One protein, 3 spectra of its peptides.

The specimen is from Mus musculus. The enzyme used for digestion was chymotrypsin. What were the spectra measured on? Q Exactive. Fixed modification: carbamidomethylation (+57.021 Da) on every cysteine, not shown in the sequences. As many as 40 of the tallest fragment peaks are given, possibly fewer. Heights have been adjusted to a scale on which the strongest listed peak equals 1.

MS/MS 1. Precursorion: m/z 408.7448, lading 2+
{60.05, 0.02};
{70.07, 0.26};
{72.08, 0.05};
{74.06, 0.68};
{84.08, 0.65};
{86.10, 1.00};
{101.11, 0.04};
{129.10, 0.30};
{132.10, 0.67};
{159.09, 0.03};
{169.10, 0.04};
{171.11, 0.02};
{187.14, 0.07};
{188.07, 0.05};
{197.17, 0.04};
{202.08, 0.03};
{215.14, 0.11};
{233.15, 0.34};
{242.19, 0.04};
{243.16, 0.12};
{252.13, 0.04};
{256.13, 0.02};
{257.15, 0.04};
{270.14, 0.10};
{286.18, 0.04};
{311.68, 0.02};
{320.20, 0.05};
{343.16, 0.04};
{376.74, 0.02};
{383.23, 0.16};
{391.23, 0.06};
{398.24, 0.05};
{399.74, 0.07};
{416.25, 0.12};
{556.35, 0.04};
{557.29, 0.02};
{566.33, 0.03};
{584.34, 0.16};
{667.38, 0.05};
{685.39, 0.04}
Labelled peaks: 132.10: y1+ | 233.15: y2+ | 242.19: b2+ | 416.25: b4+ | 257.15: b5++ | 584.34: b6+ | 685.39: b7+ | 215.14: y2-H2O+ | 286.18: y3-H2O+ | 383.23: y4-H2O+ | 557.29: y6-H2O+ | 398.24: b4-H2O+ | 566.33: b6-H2O+ | 667.38: b7-H2O+ | 101.11: a1+ | 556.35: a6+ | 399.74: prec-H2O++ | 169.10: int(PA) | 252.13: int(PAT-H2O) | 256.13: int(SPA) | 270.14: int(PAT) | 343.16: int(SSPA) | 60.05: imm. S | 70.07: imm. P | 74.06: imm. T | 84.08: imm. K-NH3 | 86.10: imm. L/I
Sequence: KLSSPATL, confident

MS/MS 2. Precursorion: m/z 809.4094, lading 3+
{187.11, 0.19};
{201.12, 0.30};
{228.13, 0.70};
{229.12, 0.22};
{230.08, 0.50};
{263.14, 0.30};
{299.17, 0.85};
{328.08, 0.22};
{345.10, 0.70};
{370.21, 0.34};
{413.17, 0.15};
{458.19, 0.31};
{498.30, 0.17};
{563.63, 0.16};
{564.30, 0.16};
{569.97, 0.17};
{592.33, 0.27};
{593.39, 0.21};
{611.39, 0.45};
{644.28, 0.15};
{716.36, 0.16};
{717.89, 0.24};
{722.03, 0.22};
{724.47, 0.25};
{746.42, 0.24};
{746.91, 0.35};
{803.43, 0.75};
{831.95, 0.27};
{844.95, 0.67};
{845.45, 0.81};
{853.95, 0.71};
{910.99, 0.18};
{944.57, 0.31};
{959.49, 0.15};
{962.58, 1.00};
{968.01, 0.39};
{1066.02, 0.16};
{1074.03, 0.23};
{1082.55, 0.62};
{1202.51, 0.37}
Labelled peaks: 263.14: y2+ | 228.13: b2+ | 299.17: b3+ | 370.21: b4+ | 498.30: b5+ | 611.39: b6+ | 724.47: b7+ | 962.58: b9+ | 717.89: b13++ | 803.43: b15++ | 853.95: b16++ | 968.01: b18++ | 1082.55: b20++ | 944.57: b9-H2O+ | 844.95: b16-H2O++ | 959.49: b18-NH3++ | 1074.03: b20-NH3++ | 201.12: int(LD-CO) | 229.12: int(LD) | 230.08: int(DN) | 345.10: int(DND) | 458.19: int(LDND) | 644.28: int(PNFNGN) | 845.45: b16-H2O++ M+1
Sequence: INAAKIITHPNFNGNTLDNDIM, confident

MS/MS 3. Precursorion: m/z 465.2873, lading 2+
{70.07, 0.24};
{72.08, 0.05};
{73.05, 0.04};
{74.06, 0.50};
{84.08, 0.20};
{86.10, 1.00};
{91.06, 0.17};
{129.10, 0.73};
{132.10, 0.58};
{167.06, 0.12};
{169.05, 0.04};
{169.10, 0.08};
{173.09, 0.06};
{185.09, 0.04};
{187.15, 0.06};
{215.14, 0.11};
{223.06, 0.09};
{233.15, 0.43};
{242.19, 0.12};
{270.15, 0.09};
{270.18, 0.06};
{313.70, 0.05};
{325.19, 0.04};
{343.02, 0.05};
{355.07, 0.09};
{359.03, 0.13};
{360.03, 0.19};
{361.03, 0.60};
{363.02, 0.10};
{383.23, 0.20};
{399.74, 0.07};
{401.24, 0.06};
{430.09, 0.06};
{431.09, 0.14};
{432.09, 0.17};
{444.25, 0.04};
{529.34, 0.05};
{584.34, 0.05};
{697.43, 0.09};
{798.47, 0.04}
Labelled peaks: 132.10: y1+ | 233.15: y2+ | 401.24: y4+ | 242.19: b2+ | 529.34: b5+ | 313.70: b6++ | 697.43: b7+ | 798.47: b8+ | 399.74: b8++ | 215.14: y2-H2O+ | 383.23: y4-H2O+ | 169.10: int(PA) | 173.09: int(AT) | 185.09: int(SP) | 270.15: int(PAT) | 70.07: imm. P | 74.06: imm. T | 84.08: imm. K-NH3 | 86.10: imm. L/I
Sequence: IKLSSPATL, confident

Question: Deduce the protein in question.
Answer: Trypsin (P00761, Sus scrofa).

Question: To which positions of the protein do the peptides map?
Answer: INAAKIITHPNFNGNTLDNDIM (73-94), IKLSSPATL (96-104), KLSSPATL (97-104).

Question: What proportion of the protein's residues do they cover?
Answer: 13% of the sequence (31 out of 231 residues).